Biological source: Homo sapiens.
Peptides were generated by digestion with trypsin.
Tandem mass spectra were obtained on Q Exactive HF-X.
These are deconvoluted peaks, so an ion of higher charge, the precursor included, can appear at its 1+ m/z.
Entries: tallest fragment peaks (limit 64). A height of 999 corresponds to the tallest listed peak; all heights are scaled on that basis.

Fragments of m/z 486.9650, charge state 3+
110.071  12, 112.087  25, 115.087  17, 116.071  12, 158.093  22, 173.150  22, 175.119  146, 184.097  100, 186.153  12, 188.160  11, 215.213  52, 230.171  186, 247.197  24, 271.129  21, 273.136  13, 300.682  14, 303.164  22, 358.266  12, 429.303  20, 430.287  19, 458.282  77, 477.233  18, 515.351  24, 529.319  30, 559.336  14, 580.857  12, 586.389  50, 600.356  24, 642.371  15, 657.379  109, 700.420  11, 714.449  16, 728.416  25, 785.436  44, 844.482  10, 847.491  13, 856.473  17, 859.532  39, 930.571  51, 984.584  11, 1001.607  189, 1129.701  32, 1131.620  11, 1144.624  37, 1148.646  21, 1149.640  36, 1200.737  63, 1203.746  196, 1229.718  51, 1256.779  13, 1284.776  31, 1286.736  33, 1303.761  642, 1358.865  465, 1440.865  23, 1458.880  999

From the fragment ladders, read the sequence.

Precursor at m/z 486.9650 and 3+, hence neutral mass 1457.873 Da.

y fragments, read from the C-terminus, starting with one water and one proton (19.018):
y1 175.119: +156.101 = R
y(n) 859.532: +684.413 = a gap (residues unknown)
y(n) 930.571: +71.039 = A
y(n) 1001.607: +71.036 = A
Spacing between the final y ion and MH+: 457.27 = a gap that may be D + L/I, or E + V, or M + P, after taking off the terminal +229.16 (this step gives no order)

Series: b; read from: N-terminus; start: a proton (1.007):
b(n) 458.282: +457.275 = a gap that may be D + L/I, or E + V, or M + P, after taking off the terminal +229.16 (this step gives no order)
b(n) 529.319: +71.037 = A
b(n) 600.356: +71.037 = A
b(n) 657.379: +57.023 = G
b(n) 728.416: +71.037 = A
b(n) 785.436: +57.020 = G
b(n) 856.473: +71.037 = A
b(n) 1284.776: +428.303 = a gap that may be A + K(+229.16) (this step gives no order)
Going from the last b ion to the whole peptide (MH+ minus water): 156.09 = R

So far the sequence reads {457.275}AAGAGA{428.303}R, with masses in place of the unread parts.

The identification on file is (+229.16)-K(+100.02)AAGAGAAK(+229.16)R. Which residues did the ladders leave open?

(+229.16)-K(+100.02) accounts for the 457.275 gap (calc. 457.274).
AK(+229.16) accounts for the 428.303 gap (calc. 428.295).
The whole peptide comes to 1457.872 Da, against 1457.873 measured.

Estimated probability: 0.90
What each peak is:
175.119,y(1)
859.532,y(7)
930.571,y(8)
1001.607,y(9)
458.282,b(1)
529.319,b(2)
600.356,b(3)
300.682,b(3)++
657.379,b(4)
728.416,b(5)
785.436,b(6)
856.473,b(7)
1284.776,b(9)
158.093,y(1)-NH3
515.351,y(2)-NH3
586.389,y(3)-NH3
714.449,y(5)-NH3
984.584,y(9)-NH3
430.287,a(1)
700.420,a(5)
1256.779,a(9)
1458.880,precursor
112.087,imm(R-NH3)
230.171,cleaved tag